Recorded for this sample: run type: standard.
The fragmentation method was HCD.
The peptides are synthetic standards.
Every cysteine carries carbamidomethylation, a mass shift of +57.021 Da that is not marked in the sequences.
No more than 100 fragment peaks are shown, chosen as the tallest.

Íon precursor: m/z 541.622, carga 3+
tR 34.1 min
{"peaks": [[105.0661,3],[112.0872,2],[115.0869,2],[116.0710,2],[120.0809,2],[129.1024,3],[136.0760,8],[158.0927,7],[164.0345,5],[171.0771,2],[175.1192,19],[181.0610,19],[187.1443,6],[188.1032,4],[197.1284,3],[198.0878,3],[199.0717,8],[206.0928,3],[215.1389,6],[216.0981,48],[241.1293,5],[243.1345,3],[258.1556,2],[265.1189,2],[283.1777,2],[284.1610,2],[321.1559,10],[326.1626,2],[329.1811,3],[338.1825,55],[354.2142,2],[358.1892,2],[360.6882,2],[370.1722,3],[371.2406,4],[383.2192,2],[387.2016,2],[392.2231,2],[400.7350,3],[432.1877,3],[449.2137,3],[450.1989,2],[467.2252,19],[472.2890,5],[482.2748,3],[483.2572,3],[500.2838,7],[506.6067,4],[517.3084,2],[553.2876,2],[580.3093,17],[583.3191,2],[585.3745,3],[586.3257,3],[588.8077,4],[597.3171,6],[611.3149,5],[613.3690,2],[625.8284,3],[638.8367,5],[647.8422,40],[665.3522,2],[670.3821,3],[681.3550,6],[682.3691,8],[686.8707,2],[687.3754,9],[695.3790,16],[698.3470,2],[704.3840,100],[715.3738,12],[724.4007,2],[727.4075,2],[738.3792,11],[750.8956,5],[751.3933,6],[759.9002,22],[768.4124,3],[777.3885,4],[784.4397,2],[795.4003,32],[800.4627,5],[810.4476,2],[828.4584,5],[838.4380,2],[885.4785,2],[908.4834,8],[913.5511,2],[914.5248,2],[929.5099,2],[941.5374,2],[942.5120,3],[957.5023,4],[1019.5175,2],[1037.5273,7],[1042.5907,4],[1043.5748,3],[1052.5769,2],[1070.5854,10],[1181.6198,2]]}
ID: SQLTRELGGTLEYR
Certainty: almost certain, 99%
Mods: none; Calculated mass: 1621.8424 Da; Intensity explained: 77%; Bonds covered: 13 of 13; Order not shown by the fragments: none
Matched peaks:
- 112.09: immonium R-NH3
- 136.08: immonium Y
- 158.09: y1-NH3
- 175.12: y1
- 187.14: internal LT-CO
- 188.10: a2
- 197.13: internal LT-H2O
- 198.09: b2-H2O
- 199.07: b2-NH3
- 215.14: internal LT
- 216.10: b2
- 243.13: internal EL
- 258.16: internal TR
- 321.16: y2-NH3
- 329.18: b3
- 338.18: y2
- 358.19: b6^2+
- 360.69: y6-H2O^2+
- 371.24: internal LTR
- 387.20: internal TRE
- 449.21: y3-H2O
- 450.20: y3-NH3
- 467.23: y3
- 500.28: internal LTRE
- 580.31: y4
- 586.33: b5
- 588.81: y10-NH3^2+
- 597.32: y10^2+
- 638.84: y11-H2O^2+
- 647.84: y11^2+
- 681.36: y5
- 687.38: a6
- 695.38: y12-H2O^2+
- 698.35: b6-NH3
- 704.38: y12^2+
- 715.37: b6
- 738.38: y6
- 759.90: y13-NH3^2+
- 768.41: y13^2+
- 777.39: y7-H2O
- 795.40: y7
- 800.46: a7
- 810.45: b7-H2O
- 828.46: b7
- 885.48: b8
- 908.48: y8
- 1019.52: y9-H2O
- 1037.53: y9